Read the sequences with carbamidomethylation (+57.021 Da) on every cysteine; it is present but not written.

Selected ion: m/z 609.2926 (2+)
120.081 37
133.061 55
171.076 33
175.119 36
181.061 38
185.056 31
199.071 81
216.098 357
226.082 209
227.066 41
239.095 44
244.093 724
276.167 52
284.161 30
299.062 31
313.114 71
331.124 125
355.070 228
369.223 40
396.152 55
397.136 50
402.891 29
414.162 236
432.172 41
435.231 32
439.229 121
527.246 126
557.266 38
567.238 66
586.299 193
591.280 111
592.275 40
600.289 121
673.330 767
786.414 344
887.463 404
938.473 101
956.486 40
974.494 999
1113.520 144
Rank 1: NESTISFYTR, 99%
Elemental formula: C53H80N14O19
Theoretical neutral mass: 1216.5724 Da
Error: -1.5 ppm
Share of listed intensity explained: 80%
Taxon: Homo sapiens
Observed mass: 1216.571 Da
Order not fixed by the main ion series: N1-E2
Peak labels: 175.119 y1 | 276.167 y2 | 439.229 y3 | 586.299 y4 | 673.330 y5 | 786.414 y6 | 887.463 y7 | 974.494 y8 | 244.093 b2 | 331.124 b3 | 432.172 b4 | 435.231 y7-H2O++ | 956.486 y8-H2O | 226.082 b2-H2O | 227.066 b2-NH3 | 313.114 b3-H2O | 414.162 b4-H2O | 527.246 b5-H2O | 216.098 a2 | 600.289 precursor-H2O++ | 120.081 immonium F

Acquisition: Sample organism: Homo sapiens. The data were collected using HCD fragmentation.